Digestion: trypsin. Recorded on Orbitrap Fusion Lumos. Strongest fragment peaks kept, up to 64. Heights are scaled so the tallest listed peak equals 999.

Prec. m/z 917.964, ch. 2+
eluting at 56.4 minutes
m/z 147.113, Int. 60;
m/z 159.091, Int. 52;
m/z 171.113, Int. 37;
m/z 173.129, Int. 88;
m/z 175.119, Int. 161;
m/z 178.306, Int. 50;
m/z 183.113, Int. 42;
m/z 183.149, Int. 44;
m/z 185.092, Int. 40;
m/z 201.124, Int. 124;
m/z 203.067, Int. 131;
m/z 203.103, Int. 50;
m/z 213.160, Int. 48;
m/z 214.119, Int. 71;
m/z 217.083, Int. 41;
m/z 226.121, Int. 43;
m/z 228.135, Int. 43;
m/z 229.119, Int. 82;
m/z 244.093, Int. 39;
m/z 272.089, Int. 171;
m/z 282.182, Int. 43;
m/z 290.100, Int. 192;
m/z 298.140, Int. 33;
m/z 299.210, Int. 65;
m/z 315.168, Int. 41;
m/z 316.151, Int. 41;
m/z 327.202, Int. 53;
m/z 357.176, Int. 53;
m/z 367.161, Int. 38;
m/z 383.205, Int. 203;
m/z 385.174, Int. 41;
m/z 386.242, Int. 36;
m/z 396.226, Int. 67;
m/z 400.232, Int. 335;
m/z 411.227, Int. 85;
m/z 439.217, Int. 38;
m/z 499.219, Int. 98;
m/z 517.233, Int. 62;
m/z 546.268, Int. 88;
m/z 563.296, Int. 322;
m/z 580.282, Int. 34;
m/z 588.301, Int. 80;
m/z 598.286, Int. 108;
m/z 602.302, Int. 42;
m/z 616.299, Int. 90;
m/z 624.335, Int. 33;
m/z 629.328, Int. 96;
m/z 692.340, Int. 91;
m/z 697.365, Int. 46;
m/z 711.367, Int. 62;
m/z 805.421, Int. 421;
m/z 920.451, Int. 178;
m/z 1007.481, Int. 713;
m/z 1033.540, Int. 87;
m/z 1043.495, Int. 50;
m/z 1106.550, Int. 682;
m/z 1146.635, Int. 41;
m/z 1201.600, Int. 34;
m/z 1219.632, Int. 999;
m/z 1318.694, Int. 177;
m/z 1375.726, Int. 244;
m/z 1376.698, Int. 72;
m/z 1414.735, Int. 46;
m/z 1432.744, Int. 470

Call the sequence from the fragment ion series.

Precursor record: m/z 917.964 | charge 2+ | neutral mass 1833.913 Da.

In the y series, reading runs from the C-terminus and begins at water plus a proton (19.018):
y1 175.119: +156.101 = R
y3 400.232: +225.113 = maybe P + Q; order not shown
y4 563.296: +163.064 = Y
y5 692.340: +129.044 = E
y6 805.421: +113.081 = L/I
y7 920.451: +115.030 = D
y8 1007.481: +87.030 = S
y9 1106.550: +99.069 = V
y10 1219.632: +113.082 = L/I
y11 1318.694: +99.062 = V
y12 1375.726: +57.032 = G
y13 1432.744: +57.018 = G
Remainder from the last y ion to MH+: 402.18 = a gap, not read here

b ladder, starting at 1.007 for a proton, read from the N-terminus:
b2 203.067: +202.060 = maybe A + M, or C + V, or D + S; order not shown
b3 290.100: +87.033 = S
b? 517.233: +227.133 = maybe A + R, or L/I + N, or Q + V; order not shown
b? 616.299: +99.066 = V

b 290.100 plus y 1432.744 differs from the neutral mass plus two protons by 113.08 = L/I

That gives <gap 202.060>SLGGVLVSDLEY<gap 225.113>R; these steps do not settle the rest. L = Leu or Ile.

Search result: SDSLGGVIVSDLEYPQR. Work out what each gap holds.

- SD: calculated 202.059, observed 202.060
- PQ: calculated 225.111, observed 225.113
Calculated mass 1833.911 Da; observed 1833.913 Da.

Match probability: 0.99
Annotated peaks:
* 1219.632 = y_10
* 1007.481 = y_8
* 1106.550 = y_9
* 1432.744 = y_13
* 805.421 = y_6
* 400.232 = y_3
* 563.296 = y_4
* 1375.726 = y_12
* 383.205 = y_3-NH3
* 290.100 = b_3
* 920.451 = y_7
* 1318.694 = y_11
* 272.089 = b_3-H2O
* 175.119 = y_1
* 203.067 = b_2
* 201.124 = internal SL
* 598.286 = b_7-H2O
* 499.219 = b_6-H2O
* 692.340 = y_5
* 616.299 = b_7
* 546.268 = y_4-NH3
* 173.129 = internal SL-CO
* 229.119 = internal DL
* 588.301 = a_7
* 214.119 = internal GGV
* 711.367 = b_8-H2O
* 517.233 = b_6
* 327.202 = internal LGGV
* 213.160 = internal VI
* 1414.735 = y_13-H2O
* 226.121 = internal PQ
* 228.135 = internal LGG
* 183.113 = internal SL-H2O
* 316.151 = internal DSL
* 385.174 = b_4-H2O
* 315.168 = internal SLGG
* 171.113 = internal LG
* 298.140 = internal DSL-H2O